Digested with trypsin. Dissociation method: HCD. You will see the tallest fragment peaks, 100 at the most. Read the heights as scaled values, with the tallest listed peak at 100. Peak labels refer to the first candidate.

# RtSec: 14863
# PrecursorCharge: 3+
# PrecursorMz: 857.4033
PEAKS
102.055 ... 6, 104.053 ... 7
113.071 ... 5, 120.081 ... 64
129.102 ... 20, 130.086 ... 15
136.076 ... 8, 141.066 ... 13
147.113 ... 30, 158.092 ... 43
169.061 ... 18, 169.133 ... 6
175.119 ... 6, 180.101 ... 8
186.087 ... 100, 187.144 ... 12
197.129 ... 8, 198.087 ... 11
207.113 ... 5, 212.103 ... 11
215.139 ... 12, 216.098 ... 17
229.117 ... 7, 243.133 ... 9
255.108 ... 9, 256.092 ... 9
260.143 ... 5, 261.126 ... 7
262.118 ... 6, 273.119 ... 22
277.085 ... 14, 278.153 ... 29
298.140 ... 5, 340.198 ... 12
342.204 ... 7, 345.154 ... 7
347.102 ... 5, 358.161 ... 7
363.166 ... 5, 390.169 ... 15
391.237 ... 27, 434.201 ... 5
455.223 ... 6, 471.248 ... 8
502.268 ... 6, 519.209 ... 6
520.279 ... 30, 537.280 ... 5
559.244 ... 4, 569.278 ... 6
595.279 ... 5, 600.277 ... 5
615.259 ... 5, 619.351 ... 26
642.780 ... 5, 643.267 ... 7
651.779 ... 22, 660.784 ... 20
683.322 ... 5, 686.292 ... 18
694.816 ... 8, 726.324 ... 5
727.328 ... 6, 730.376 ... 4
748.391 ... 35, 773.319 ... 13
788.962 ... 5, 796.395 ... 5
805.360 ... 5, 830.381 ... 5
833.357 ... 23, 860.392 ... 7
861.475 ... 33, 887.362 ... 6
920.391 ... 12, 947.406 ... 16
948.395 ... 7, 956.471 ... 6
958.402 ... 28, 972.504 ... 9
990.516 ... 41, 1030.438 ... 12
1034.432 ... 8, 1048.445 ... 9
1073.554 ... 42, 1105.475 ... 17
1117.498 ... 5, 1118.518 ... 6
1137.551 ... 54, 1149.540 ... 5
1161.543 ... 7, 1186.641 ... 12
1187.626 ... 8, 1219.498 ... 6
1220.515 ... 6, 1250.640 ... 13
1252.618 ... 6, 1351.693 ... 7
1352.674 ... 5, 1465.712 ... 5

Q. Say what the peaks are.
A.
m/z 102.055: Imm-E
m/z 104.053: Imm-M
m/z 120.081: Imm-F
m/z 129.102: y1-H2O
m/z 130.086: y1-NH3
m/z 147.113: y1
m/z 158.092: a2
m/z 169.061: b2-NH3
m/z 186.087: b2
m/z 187.144: int(TL-CO)
m/z 197.129: int(TL-H2O)
m/z 198.087: int(NT-H2O)
m/z 212.103: int(PN)
m/z 215.139: int(TL)
m/z 216.098: int(NT)
m/z 229.117: int(EV)
m/z 243.133: int(EL)
m/z 255.108: b3-H2O
m/z 256.092: b3-NH3
m/z 260.143: y2-H2O
m/z 261.126: y2-NH3
m/z 262.118: int(FN)
m/z 273.119: b3
m/z 277.085: int(M(+15.99)E)
m/z 278.153: y2
m/z 298.140: b6-NH3^2
m/z 340.198: int(PNK)
m/z 342.204: int(LEV)
m/z 345.154: int(FNT-H2O)
m/z 347.102: int(DC(+57.02)A)
m/z 358.161: int(EVE)
m/z 363.166: int(FNT)
m/z 390.169: int(LM(+15.99)E)
m/z 391.237: y3
m/z 434.201: int(AFNT)
m/z 455.223: int(PNKD)
m/z 471.248: int(ELEV)
m/z 502.268: y4-H2O
m/z 519.209: int(M(+15.99)ELE)
m/z 520.279: y4
m/z 537.280: y9-CH4SO^2
m/z 569.278: y9^2
m/z 595.279: b6-NH3
m/z 615.259: int(PNKDC(+57.02))
m/z 619.351: y5
m/z 651.779: b12-H2O^2
m/z 660.784: b12^2
m/z 686.292: int(PNKDC(+57.02)A)
m/z 727.328: b7
m/z 730.376: y6-H2O
m/z 748.391: y6
m/z 861.475: y7
m/z 887.362: b8
m/z 958.402: b9
m/z 972.504: y8-H2O
m/z 990.516: y8
m/z 1073.554: y9-CH4SO
m/z 1105.475: b10
m/z 1137.551: y9
m/z 1149.540: y19^2
m/z 1186.641: y10-CH4SO
m/z 1250.640: y10
m/z 1351.693: y11
m/z 1465.712: y12

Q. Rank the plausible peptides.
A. NASPNKDC(+57.02)AFNTLM(+15.99)ELEVELMK [almost certain]

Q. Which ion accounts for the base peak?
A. The peak at m/z 186.087 belongs to b2, i.e. the first 2 residues (NA), charge 1+.

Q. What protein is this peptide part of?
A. Protein FAM209A (FAM209A, Q5JX71), residues 104 to 125.

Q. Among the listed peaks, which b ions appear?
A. b2, b3, b7, b8, b9, b10 and b12.